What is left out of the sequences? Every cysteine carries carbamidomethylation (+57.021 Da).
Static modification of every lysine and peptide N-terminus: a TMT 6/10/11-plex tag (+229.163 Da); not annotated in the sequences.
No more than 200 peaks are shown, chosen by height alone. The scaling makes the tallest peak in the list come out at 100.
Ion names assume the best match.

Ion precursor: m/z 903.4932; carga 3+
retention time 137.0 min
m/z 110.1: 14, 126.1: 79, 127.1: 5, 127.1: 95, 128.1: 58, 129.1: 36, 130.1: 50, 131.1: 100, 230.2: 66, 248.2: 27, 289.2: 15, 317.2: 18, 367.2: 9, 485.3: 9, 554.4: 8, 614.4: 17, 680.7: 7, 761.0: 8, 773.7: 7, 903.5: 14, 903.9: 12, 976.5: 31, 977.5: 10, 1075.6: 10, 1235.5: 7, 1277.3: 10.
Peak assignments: 289.2: a1 | 317.2: b1 | 367.2: y2^2 | 485.3: b3 | 554.4: y5^2 | 614.4: b4 | 680.7: b11^2 | 761.0: y9^2 | 976.5: b7 | 977.5: b7 isotope | 1075.6: b8
Putative peptide: SPAESCDVLGDIQTCIKK, confident
Monoisotopic mass: 2707.4493 Da; Precursor mass error: +3.1 ppm; Share of listed intensity explained: 20%; Bonds covered: 9 of 17; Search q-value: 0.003; Species: Mus musculus; Observed mass: 2707.458 Da

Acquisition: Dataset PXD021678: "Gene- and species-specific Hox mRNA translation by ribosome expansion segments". The origin of the sample is Mus musculus. The sample: strain: FVB; material: embryo lysate; time: embryonic day 11.5; extract: 4xS1m aptamer RNA pulldown, RNase A eluate. Proteolytic enzyme: trypsin. Spectra from LTQ Orbitrap Elite, fragmentation method HCD. Fragment masses are of low resolution, good to about 0.5 m/z.